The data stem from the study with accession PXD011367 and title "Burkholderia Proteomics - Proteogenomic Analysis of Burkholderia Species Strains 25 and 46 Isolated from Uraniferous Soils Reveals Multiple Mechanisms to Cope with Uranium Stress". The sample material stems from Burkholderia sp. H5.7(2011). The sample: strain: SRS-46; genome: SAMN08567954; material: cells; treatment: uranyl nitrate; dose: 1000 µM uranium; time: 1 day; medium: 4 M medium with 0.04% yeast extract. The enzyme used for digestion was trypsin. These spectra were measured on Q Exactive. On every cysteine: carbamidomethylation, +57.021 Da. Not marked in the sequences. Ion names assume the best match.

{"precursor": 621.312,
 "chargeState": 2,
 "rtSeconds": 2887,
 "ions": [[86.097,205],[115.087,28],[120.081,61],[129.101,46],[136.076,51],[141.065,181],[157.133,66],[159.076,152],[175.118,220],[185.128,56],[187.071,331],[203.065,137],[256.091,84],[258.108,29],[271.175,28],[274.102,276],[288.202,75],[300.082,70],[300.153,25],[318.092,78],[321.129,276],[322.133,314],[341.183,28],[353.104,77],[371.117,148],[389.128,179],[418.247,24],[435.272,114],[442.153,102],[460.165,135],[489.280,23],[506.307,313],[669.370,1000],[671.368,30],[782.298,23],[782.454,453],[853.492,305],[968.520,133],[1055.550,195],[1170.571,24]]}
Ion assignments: [(86.097, "immonium L/I"), (120.081, "immonium F"), (136.076, "immonium Y"), (157.133, "internal AI-CO"), (159.076, "a2"), (175.118, "y1"), (185.128, "internal AI"), (187.071, "b2"), (203.065, "internal DS"), (256.091, "b3-H2O"), (271.175, "y2-NH3"), (274.102, "b3"), (288.202, "y2"), (300.082, "internal DSD-H2O"), (300.153, "internal DAI"), (318.092, "internal DSD"), (371.117, "b4-H2O"), (389.128, "b4"), (442.153, "b5-H2O"), (460.165, "b5"), (669.370, "y5"), (782.454, "y6"), (853.492, "y7"), (968.520, "y8"), (1055.550, "y9"), (1170.571, "y10")]
Peptide matches:
#1 ADSDAIFAYLR | very strong, 99%
Modifications: none
Elemental formula: C56H84N14O18
Theoretical neutral mass: 1240.6088 Da
Backbone bonds with an ion: 8 of 10
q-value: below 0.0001
Measured neutral mass: 1240.609 Da